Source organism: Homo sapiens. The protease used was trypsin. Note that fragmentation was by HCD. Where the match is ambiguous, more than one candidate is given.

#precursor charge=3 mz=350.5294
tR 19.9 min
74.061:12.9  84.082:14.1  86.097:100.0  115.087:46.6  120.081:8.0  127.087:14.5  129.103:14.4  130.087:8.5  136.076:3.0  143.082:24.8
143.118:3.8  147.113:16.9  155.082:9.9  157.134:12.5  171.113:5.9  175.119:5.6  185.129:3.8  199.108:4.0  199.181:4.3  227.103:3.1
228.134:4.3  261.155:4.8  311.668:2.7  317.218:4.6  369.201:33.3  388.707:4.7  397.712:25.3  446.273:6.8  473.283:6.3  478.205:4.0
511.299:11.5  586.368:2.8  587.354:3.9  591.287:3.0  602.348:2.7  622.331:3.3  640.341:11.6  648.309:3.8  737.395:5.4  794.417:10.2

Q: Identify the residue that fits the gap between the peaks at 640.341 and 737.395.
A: The observed gap, 97.054, agrees with the residue mass of proline (P), 97.053.

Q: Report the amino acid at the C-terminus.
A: K = lysine.

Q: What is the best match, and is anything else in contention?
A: AALGPEGHGIK
Match confidence: very strong, 99%
Competing matches: n/a

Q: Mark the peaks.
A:
m/z 74.061: y1^2+
m/z 84.082: Imm-K-17
m/z 86.097: Imm-L/I
m/z 115.087: a2
m/z 127.087: GP-28 internal
m/z 129.103: y1-18
m/z 130.087: y1-17
m/z 143.082: b2
m/z 143.118: LG-28 internal
m/z 147.113: y1
m/z 155.082: GP internal
m/z 157.134: AL-28 internal
m/z 171.113: LG internal
m/z 185.129: AL internal
m/z 199.108: PE-28 internal
m/z 227.103: PE internal
m/z 311.668: y6-18^2+
m/z 317.218: y3
m/z 369.201: y7^2+
m/z 388.707: y8-18^2+
m/z 397.712: y8^2+
m/z 478.205: PEGHG internal
m/z 511.299: y5
m/z 591.287: PEGHGI internal
m/z 622.331: y6-18
m/z 640.341: y6
m/z 737.395: y7
m/z 794.417: y8